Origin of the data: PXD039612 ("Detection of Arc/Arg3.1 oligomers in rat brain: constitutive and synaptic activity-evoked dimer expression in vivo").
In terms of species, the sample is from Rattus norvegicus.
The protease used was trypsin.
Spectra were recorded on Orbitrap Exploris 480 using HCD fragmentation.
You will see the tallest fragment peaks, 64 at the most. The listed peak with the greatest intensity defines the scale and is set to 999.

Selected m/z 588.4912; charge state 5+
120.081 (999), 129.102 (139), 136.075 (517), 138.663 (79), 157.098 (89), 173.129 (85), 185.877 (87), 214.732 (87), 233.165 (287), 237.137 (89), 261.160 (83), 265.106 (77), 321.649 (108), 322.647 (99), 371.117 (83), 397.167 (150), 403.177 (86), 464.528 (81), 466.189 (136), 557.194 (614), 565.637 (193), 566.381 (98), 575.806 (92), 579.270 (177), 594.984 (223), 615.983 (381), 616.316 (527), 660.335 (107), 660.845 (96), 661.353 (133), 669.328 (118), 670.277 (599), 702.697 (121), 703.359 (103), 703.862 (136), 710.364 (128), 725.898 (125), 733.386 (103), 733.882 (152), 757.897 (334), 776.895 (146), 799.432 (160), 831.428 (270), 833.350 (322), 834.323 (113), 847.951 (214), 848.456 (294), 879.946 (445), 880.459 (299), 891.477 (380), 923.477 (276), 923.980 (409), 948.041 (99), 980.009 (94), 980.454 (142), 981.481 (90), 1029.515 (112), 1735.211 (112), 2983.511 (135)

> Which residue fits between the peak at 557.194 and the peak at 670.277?
It works out to 113.083, which fits leucine or isoleucine (L/I) (residue mass 113.084).

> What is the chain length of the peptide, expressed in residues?
24 residues long.

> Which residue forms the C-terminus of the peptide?
Lysine, i.e. K.

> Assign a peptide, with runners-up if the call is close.
VHC(+57.02)C(+57.02)LYFISPFGHGLRPLDVEFM(+15.99)K
Match probability: 99%

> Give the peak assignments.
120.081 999 Imm-F
129.102 139 y1-H2O
136.075 517 Imm-Y
138.663 79 none
157.098 89 none
173.129 85 none
185.877 87 none
214.732 87 none
233.165 287 FI-CO internal
237.137 89 b2
261.160 83 FI internal
265.106 77 none
321.649 108 none
322.647 99 none
371.117 83 none
397.167 150 b3
403.177 86 none
464.528 81 none
466.189 136 none
557.194 614 b4
565.637 193 none
566.381 98 none
575.806 92 y9++
579.270 177 none
594.984 223 none
615.983 381 y16+++
616.316 527 y16+++ M+1
660.335 107 none
660.845 96 y11++
661.353 133 y11++ M+1
669.328 118 y5
670.277 599 b5
702.697 121 y18+++
703.359 103 none
703.862 136 none
710.364 128 none
725.898 125 y13-CH4SO++
733.386 103 none
733.882 152 none
757.897 334 y13++
776.895 146 none
799.432 160 y14-CH4SO++
831.428 270 y14++
833.350 322 b6
834.323 113 none
847.951 214 y15-CH4SO++
848.456 294 y15-CH4SO++ M+1
879.946 445 y15++
880.459 299 none
891.477 380 y16-CH4SO++
923.477 276 y16++
923.980 409 y16++ M+1
948.041 99 none
980.009 94 y17++
980.454 142 none
981.481 90 none
1029.515 112 none
1735.211 112 none
2983.511 135 none